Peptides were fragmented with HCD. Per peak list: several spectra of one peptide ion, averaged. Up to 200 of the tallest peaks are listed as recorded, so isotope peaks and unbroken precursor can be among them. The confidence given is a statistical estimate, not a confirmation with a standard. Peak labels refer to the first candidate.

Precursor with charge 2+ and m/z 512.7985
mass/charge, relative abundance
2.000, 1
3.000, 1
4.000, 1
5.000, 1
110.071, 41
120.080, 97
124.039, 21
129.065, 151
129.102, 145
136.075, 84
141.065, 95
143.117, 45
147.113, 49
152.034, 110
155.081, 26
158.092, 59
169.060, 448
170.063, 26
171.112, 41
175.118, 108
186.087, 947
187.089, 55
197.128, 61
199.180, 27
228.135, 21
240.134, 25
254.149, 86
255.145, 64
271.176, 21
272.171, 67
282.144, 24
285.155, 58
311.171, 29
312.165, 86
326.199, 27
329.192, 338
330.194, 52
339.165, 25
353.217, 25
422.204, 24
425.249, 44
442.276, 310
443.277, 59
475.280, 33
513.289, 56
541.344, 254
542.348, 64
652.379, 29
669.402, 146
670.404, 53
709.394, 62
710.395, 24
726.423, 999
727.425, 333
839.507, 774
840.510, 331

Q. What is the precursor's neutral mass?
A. A neutral mass of 1023.582 Da follows from (m/z − 1.00728) × 2.

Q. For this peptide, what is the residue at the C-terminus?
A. That is arginine (R).

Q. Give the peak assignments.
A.
y1 +R: 175.118
y2 +P: 272.171
y3 +G: 329.192
y4 +L: 442.276
y5 +V: 541.344
y5++: 271.176
y6 +Q: 669.402
y7 +G: 726.423
y8 +L: 839.507
b2 +GQ: 186.087
y2-NH3: 255.145
y3-NH3: 312.165
y4-NH3: 425.249
y6-NH3: 652.379
y7-NH3: 709.394
b2-NH3: 169.060
b3-NH3: 282.144
b4-NH3: 339.165
a2: 158.092
internal LG-CO: 143.117
internal GP: 155.081
internal LG: 171.112
internal QV: 228.135
internal GQV: 285.155
b2-NH3 isotope: 170.063
b2 isotope: 187.089
y3 isotope: 330.194
y4 isotope: 443.277
y5 isotope: 542.348
y6 isotope: 670.404
y7-NH3 isotope: 710.395
y7 isotope: 727.425
y8 isotope: 840.510

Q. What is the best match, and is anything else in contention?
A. GQLGQVLGPR
Est. probability: 99%

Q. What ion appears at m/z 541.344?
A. The peak at m/z 541.344 belongs to y5, i.e. the last 5 residues (VLGPR), charge 1+.

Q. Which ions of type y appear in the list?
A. y1, y2, y3, y4, y5, y6, y7 and y8.

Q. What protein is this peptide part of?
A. Large ribosomal subunit protein uL1 (rplA, P0A7L0), residues 125 to 134.